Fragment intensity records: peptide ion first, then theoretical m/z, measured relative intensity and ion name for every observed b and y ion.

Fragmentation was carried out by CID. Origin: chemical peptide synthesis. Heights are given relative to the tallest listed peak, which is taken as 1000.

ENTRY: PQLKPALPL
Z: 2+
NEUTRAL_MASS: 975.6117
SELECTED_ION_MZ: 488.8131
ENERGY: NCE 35
(226.119 : 164) [b2],(229.155 : 738) [y2],(234.152 : 5) [b4++],
(282.679 : 25) [b5++],(318.197 : 1) [b6++],(339.203 : 92) [b3],
(342.239 : 26) [y3],(374.739 : 42) [b7++],(376.257 : 7) [y7++],
(413.276 : 2) [y4],(423.266 : 189) [b8++],(440.287 : 13) [y8++],
(467.298 : 83) [b4],(510.329 : 61) [y5],(564.350 : 18) [b5],
(635.388 : 35) [b6],(638.424 : 99) [y6],(748.472 : 1000) [b7],
(751.508 : 292) [y7],(845.524 : 7) [b8],(879.566 : 27) [y8]

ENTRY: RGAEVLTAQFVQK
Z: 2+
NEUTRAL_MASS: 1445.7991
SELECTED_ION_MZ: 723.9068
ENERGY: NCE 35
(214.130 : 3) [b2],(275.171 : 99) [y2],(285.167 : 13) [b3],
(313.685 : 9) [b6++],(360.706 : 1) [y6++],(364.208 : 12) [b7++],
(374.240 : 99) [y3],(399.727 : 26) [b8++],(411.229 : 9) [y7++],
(414.210 : 118) [b4],(463.756 : 71) [b9++],(513.278 : 99) [b5],
(517.306 : 1) [y9++],(521.308 : 145) [y4],(537.291 : 254) [b10++],
(586.825 : 47) [b11++],(617.346 : 11) [y11++],(626.362 : 240) [b6],
(645.856 : 7) [y12++],(649.367 : 64) [y5],(650.854 : 12) [b12++],
(727.410 : 74) [b7],(798.447 : 198) [b8],(821.452 : 97) [y7],
(926.505 : 690) [b9],(934.536 : 69) [y8],(1033.604 : 75) [y9],
(1073.574 : 536) [b10],(1162.647 : 10) [y10],(1172.642 : 1000) [b11],
(1233.684 : 5) [y11],(1290.705 : 36) [y12],(1300.701 : 370) [b12]

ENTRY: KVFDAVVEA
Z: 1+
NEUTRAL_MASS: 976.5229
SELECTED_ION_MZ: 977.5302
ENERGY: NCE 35
(318.166 : 18) [y3],(375.239 : 52) [b3],(417.234 : 73) [y4],
(488.271 : 102) [y5],(490.266 : 470) [b4],(561.303 : 238) [b5],
(603.298 : 38) [y6],(660.372 : 1000) [b6],(750.367 : 40) [y7],
(759.440 : 988) [b7],(849.435 : 5) [y8],(888.483 : 474) [b8]

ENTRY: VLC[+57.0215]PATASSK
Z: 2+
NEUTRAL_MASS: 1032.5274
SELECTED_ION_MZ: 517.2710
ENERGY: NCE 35
(147.113 : 1) [y1],(213.160 : 144) [b2],(234.145 : 5) [y2],
(321.177 : 11) [y3],(331.179 : 2) [y7++],(373.190 : 466) [b3],
(392.214 : 15) [y4],(411.195 : 1000) [y8++],(467.737 : 71) [y9++],
(470.243 : 2) [b4],(493.262 : 14) [y5],(541.280 : 6) [b5],
(564.299 : 8) [y6],(642.328 : 7) [b6],(661.352 : 746) [y7],
(713.365 : 6) [b7],(800.397 : 3) [b8],(821.382 : 562) [y8],
(887.429 : 2) [b9],(934.466 : 10) [y9]

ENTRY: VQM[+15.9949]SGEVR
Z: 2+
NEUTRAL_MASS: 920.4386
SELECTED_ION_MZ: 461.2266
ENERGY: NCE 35
(175.119 : 42) [y1],(228.134 : 335) [b2],(274.145 : 190) [y5++],
(274.187 : 190) [y2],(347.663 : 31) [y6++],(375.170 : 127) [b3],
(403.230 : 141) [y3],(411.692 : 453) [y7++],(519.223 : 19) [b5],
(547.283 : 281) [y5],(648.266 : 92) [b6],(694.319 : 1000) [y6],
(747.334 : 39) [b7],(822.377 : 5) [y7]

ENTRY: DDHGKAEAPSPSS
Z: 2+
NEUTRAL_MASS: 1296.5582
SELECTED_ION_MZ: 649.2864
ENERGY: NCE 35
(193.082 : 14) [y2],(231.061 : 3) [b2],(290.135 : 759) [y3],
(312.640 : 1) [b6++],(368.120 : 118) [b3],(377.162 : 81) [b7++],
(377.167 : 81) [y4],(412.680 : 3) [b8++],(425.142 : 37) [b4],
(437.219 : 8) [y9++],(461.207 : 58) [b9++],(474.219 : 586) [y5],
(504.723 : 142) [b10++],(534.259 : 647) [y11++],(545.257 : 515) [y6],
(553.237 : 210) [b5],(553.249 : 210) [b11++],(591.773 : 304) [y12++],
(596.765 : 539) [b12++],(624.274 : 91) [b6],(674.299 : 29) [y7],
(745.336 : 73) [y8],(753.316 : 549) [b7],(824.353 : 1000) [b8],
(873.431 : 67) [y9],(921.406 : 124) [b9],(930.453 : 336) [y10],
(1008.438 : 866) [b10],(1067.512 : 7) [y11],(1105.491 : 4) [b11],
(1182.539 : 1) [y12],(1192.523 : 2) [b12]

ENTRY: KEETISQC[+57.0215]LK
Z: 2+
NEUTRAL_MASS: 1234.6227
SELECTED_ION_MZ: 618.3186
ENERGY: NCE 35
(258.145 : 79) [b2],(260.197 : 40) [y2],(301.163 : 2) [b5++],
(318.163 : 1) [y5++],(387.187 : 84) [b3],(408.709 : 12) [b7++],
(420.228 : 151) [y3],(425.229 : 9) [y7++],(488.235 : 82) [b4],
(488.724 : 82) [b8++],(545.266 : 11) [b9++],(548.286 : 105) [y4],
(554.271 : 10) [y9++],(601.319 : 342) [b5],(635.318 : 828) [y5],
(688.351 : 49) [b6],(748.402 : 347) [y6],(816.410 : 80) [b7],
(849.450 : 549) [y7],(976.440 : 106) [b8],(978.492 : 855) [y8],
(1089.525 : 311) [b9],(1107.535 : 1000) [y9]

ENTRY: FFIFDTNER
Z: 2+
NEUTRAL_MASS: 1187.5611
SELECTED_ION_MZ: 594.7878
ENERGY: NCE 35
(175.119 : 4) [y1],(260.130 : 1) [y4++],(295.144 : 568) [b2],
(304.162 : 13) [y2],(317.643 : 1) [y5++],(391.177 : 2) [y6++],
(408.228 : 250) [b3],(418.204 : 40) [y3],(447.719 : 134) [y7++],
(519.252 : 104) [y4],(521.254 : 30) [y8++],(555.297 : 86) [b4],
(634.279 : 317) [y5],(670.324 : 64) [b5],(771.371 : 22) [b6],
(781.348 : 1000) [y6],(885.414 : 8) [b7],(894.432 : 978) [y7],
(1014.457 : 13) [b8],(1041.500 : 18) [y8]

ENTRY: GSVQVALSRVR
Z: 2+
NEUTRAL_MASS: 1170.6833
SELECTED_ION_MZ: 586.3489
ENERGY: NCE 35
(175.119 : 227) [y1],(244.129 : 113) [b3],(274.187 : 236) [y2],
(351.224 : 134) [y6++],(372.188 : 201) [b4],(400.759 : 147) [y7++],
(430.288 : 133) [y3],(449.759 : 55) [b9++],(464.788 : 362) [y8++],
(471.256 : 198) [b5],(499.293 : 140) [b10++],(514.322 : 392) [y9++],
(517.320 : 313) [y4],(542.293 : 199) [b6],(557.838 : 455) [y10++],
(630.405 : 320) [y5],(655.377 : 94) [b7],(701.442 : 824) [y6],
(742.409 : 62) [b8],(800.510 : 409) [y7],(898.510 : 673) [b9],
(928.569 : 155) [y8],(997.579 : 1000) [b10],(1027.637 : 3) [y9]